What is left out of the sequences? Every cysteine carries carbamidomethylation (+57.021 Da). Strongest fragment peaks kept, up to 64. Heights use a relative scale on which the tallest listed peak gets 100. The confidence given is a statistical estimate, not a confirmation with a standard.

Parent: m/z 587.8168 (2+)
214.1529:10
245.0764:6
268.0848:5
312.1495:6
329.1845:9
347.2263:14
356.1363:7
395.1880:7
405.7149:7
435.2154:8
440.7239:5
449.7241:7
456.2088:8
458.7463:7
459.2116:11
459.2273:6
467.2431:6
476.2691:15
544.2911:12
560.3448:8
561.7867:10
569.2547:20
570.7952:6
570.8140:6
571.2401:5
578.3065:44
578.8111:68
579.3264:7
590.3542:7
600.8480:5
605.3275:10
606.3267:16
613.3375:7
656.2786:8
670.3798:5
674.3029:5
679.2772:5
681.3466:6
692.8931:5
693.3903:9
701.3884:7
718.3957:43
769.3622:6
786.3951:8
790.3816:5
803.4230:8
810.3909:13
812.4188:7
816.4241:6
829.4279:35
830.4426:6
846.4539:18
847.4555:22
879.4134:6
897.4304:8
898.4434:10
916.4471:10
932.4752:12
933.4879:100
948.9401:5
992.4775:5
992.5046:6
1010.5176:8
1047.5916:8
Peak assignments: y3 +SLK 347.23, y4 +E 476.27, y6 +EL 718.40, y7 +Q 846.45, y8 +S 933.49, y8²⁺ 467.24, b3 +QLS 329.18, y7-NH3 829.43, y8-NH3 916.45, b3-NH3 312.15, b5-NH3 569.25, b6-H2O 681.35, b7-H2O 810.39, b8-H2O 897.43, b9-H2O 1010.52, a2 214.15, p-H2O²⁺ 578.81
Candidates:
- QLSQELESLK (99%)
Formula: C50H87N13O19
Calculated monoisotopic mass: 1173.6241 Da
Error: -4.3 ppm
Protein's organism: Homo sapiens
Residues the ladder does not order: Q1-L2, E5-L6, S8-K10

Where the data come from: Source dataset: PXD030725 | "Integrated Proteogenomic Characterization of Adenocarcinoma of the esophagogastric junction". Sample organism: Homo sapiens. The sample: material: esophagogastric junction tissue. Protein cleavage by trypsin. MS used: autoflex.